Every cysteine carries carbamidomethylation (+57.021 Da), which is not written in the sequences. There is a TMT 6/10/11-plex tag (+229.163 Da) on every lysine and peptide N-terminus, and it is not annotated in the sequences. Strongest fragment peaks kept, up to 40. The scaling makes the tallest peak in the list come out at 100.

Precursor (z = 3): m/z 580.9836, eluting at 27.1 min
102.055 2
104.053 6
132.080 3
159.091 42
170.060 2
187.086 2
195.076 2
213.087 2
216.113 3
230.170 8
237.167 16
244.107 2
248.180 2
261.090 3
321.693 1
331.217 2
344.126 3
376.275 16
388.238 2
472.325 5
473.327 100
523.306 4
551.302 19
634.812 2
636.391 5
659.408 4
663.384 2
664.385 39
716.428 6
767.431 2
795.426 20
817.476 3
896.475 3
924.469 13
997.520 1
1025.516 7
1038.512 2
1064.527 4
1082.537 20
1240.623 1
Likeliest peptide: TGYIMETGWPK
Conf.: high
Mods: only the fixed ones; Molecular formula: C75[13C]8H127N15[15N]2O21S; Precursor mass error: -1.9 ppm; Intensity explained: 93%; Protein's organism: Chaetomium thermophilum; Measured neutral mass: 1739.929 Da
Fragment annotation:
102.055 2 <imm. E>
104.053 6 <imm. M>
132.080 3 <?>
159.091 42 <imm. W>
170.060 2 <?>
187.086 2 <?>
195.076 2 <?>
213.087 2 <?>
216.113 3 <int GW-28>
230.170 8 <tag ion>
237.167 16 <y2^2>
244.107 2 <int GW>
248.180 2 <?>
261.090 3 <int ME>
321.693 1 <y3-17^2>
331.217 2 <b1>
344.126 3 <?>
376.275 16 <y1>
388.238 2 <b2>
472.325 5 <?>
473.327 100 <y2>
523.306 4 <a3>
551.302 19 <b3>
634.812 2 <?>
636.391 5 <a4>
659.408 4 <y3>
663.384 2 <?>
664.385 39 <b4>
716.428 6 <y4>
767.431 2 <a5>
795.426 20 <b5>
817.476 3 <y5>
896.475 3 <a6>
924.469 13 <b6>
997.520 1 <a7>
1025.516 7 <b7>
1038.512 2 <?>
1064.527 4 <b8-18>
1082.537 20 <b8>
1240.623 1 <?>

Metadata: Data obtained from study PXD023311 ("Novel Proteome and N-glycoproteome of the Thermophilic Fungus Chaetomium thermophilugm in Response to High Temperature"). Derived from Thermochaetoides thermophila. Recorded for this sample: strain: CGMCC 3.17990; material: mycelium; medium: CCM medium; time: 3 days growth; temperature: 30, 50 and 55 °C mixed in one TMT set; fraction: 14. The sample was digested using trypsin. Fragmentation was carried out by HCD, with Q Exactive Plus as the instrument.